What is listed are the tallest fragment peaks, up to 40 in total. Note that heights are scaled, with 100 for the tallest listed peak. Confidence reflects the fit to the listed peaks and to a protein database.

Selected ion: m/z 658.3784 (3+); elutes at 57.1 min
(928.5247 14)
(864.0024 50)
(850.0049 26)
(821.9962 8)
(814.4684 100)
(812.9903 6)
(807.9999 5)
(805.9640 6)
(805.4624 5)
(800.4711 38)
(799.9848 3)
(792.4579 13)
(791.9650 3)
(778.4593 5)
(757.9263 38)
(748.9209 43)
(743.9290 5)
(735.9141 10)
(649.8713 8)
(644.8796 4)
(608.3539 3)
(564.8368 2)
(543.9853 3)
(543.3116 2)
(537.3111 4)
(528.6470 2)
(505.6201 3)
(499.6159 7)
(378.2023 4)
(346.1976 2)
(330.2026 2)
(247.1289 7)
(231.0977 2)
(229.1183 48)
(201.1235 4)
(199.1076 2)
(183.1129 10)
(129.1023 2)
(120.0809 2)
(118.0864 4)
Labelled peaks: {"118.0864": "y1", "247.1289": "y2", "346.1976": "y3", "564.8368": "b9++", "608.3539": "b10++", "757.9263": "b13++", "814.4684": "b14++", "864.0024": "b15++", "928.5247": "b16++", "229.1183": "y2-H2O", "649.8713": "b11-H2O++", "748.9209": "b13-H2O++", "805.4624": "b14-H2O++", "199.1076": "int(TP)", "805.9640": "b14-H2O++ 13C"}
Interpretation: RYTRKVPQVSTPTLVEV 0.90
Mods: none | Molecular formula: C88H149N25O26 | Explained intensity: 66% | Bonds covered: 6 of 16 | Protein's organism: Bos taurus | Measured neutral mass: 1972.113 Da

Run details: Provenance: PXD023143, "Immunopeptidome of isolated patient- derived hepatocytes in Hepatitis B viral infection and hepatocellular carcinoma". Sample organism: Homo sapiens. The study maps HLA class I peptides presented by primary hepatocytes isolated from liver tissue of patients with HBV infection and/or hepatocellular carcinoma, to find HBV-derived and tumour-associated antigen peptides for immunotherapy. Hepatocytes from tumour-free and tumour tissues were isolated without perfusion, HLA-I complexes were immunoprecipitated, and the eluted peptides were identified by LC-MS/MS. Conditions of this sample: extract: HLA-I bound peptides (immunoprecipitation). The peptides went into the measurement without being digested by a protease. Fragmentation: HCD; instrument: Orbitrap Fusion Lumos.